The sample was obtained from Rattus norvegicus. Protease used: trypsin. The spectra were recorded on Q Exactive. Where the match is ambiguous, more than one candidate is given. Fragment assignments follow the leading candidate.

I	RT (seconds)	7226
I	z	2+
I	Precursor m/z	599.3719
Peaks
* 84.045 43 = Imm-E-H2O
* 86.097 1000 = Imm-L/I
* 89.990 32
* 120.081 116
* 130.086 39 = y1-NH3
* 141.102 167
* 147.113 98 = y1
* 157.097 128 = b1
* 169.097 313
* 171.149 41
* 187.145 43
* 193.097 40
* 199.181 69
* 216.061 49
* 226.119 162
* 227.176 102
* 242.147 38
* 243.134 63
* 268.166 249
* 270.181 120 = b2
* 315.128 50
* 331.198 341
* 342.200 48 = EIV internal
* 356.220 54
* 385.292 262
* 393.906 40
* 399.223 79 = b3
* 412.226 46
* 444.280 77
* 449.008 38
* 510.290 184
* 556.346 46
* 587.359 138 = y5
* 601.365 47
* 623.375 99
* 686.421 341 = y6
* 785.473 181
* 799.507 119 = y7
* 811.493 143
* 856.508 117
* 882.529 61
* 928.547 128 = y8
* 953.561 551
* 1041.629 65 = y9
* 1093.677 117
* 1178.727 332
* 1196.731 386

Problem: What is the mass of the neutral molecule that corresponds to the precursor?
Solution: Subtract 1.00728 from the m/z and multiply the result by 2: 1196.729 Da.

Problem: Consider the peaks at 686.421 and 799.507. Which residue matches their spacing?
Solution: A gap of 113.086 fits leucine or isoleucine (L/I), residue mass 113.084.

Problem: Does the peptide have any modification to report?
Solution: Yes. Modification list: carbamylation on the N-terminus.

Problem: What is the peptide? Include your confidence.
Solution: {"[Carbamyl]-ILEIVGNIRK": "good, 90%"}

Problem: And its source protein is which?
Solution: Coiled-coil domain-containing protein 22 (Ccdc22, P86182), residues 497 to 506.

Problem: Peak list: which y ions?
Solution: y1, y5, y6, y7, y8 and y9.